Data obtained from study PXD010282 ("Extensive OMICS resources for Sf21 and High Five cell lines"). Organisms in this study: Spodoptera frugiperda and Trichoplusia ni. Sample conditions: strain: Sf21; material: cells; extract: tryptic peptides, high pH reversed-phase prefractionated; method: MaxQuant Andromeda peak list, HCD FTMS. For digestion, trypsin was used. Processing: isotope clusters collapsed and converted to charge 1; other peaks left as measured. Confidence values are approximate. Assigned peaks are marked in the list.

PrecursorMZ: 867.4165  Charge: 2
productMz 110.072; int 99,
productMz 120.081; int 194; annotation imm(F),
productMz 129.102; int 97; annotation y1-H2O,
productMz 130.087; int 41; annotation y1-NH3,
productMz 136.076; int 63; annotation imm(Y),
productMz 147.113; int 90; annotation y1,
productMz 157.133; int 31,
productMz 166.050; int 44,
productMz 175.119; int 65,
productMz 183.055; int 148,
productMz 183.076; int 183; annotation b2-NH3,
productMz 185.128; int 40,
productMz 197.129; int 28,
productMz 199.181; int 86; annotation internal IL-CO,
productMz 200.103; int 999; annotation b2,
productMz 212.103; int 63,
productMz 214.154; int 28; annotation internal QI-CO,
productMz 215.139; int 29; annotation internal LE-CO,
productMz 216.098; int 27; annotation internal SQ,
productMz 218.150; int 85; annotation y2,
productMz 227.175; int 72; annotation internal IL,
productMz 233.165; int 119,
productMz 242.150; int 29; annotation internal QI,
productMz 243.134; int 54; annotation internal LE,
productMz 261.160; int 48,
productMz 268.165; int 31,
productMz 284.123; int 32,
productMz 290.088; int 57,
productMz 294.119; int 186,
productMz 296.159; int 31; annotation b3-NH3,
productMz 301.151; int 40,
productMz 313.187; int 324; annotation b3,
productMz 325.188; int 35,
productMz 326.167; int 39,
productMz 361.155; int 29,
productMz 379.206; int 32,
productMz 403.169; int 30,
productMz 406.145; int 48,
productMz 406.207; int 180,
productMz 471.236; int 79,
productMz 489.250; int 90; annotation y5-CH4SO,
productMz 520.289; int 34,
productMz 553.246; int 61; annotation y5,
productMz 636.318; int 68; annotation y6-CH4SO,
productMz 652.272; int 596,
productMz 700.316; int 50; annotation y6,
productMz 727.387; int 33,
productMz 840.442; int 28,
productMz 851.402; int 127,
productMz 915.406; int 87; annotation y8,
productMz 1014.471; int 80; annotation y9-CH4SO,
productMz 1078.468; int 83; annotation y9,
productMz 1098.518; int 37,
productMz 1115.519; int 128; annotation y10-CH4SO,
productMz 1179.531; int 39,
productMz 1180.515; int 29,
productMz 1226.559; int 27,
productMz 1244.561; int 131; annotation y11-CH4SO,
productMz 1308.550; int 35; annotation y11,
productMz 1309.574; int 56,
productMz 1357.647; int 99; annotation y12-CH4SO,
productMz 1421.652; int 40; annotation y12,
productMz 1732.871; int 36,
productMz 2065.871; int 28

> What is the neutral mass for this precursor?
1732.818 Da, from (m/z − 1.00728) × 2.

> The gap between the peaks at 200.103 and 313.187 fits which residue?
A difference of 113.084 is observed; it matches leucine or isoleucine (L/I), residue mass 113.084.

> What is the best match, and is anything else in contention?
AQILETYSQFM[Oxidation]GMAK
Match probability: 0.95
Other possibilities: none close